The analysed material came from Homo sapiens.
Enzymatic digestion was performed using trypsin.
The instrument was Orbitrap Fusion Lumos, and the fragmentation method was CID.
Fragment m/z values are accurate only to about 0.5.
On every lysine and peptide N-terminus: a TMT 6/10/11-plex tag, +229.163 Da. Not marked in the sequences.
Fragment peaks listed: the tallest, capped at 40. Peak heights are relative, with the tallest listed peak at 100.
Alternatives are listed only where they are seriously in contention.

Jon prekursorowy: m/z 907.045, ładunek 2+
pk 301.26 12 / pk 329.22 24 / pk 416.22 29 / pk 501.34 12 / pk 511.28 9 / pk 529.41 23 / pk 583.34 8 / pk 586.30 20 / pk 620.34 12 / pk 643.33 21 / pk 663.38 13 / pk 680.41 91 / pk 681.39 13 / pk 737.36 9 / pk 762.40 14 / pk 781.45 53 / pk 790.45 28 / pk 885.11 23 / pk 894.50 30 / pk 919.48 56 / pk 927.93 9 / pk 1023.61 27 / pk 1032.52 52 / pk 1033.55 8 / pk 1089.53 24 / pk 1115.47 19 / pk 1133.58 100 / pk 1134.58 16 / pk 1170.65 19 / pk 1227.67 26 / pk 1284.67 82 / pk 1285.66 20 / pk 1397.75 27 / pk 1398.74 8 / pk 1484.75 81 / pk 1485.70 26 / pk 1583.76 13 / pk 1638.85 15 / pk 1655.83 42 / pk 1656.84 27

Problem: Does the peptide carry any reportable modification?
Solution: The answer is no.

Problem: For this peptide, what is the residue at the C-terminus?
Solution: The residue is arginine (R).

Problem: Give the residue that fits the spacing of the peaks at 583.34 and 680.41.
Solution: The step is 97.07; proline (P) has residue mass 97.05 and matches it.

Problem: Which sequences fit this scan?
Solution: {"VSLGGFEITPPVVLR": "99%"}

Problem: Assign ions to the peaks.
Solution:
m/z 301.26: a1
m/z 329.22: b1
m/z 416.22: b2
m/z 501.34: a3
m/z 511.28: b3-H2O
m/z 529.41: b3
m/z 583.34: y5
m/z 586.30: b4
m/z 643.33: b5
m/z 663.38: y6-NH3
m/z 680.41: y6
m/z 681.39: y6 isotope
m/z 762.40: a6
m/z 781.45: y7
m/z 790.45: b6
m/z 894.50: y8
m/z 919.48: b7
m/z 1023.61: y9
m/z 1032.52: b8
m/z 1033.55: b8 isotope
m/z 1133.58: b9
m/z 1134.58: b9 isotope
m/z 1170.65: y10
m/z 1227.67: y11
m/z 1284.67: y12
m/z 1285.66: y12 isotope
m/z 1397.75: y13
m/z 1484.75: y14
m/z 1485.70: y14 isotope
m/z 1638.85: b14

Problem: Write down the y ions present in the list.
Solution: y5, y6, y7, y8, y9, y10, y11, y12, y13 and y14.

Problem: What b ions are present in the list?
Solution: b1, b2, b3, b4, b5, b6, b7, b8, b9 and b14.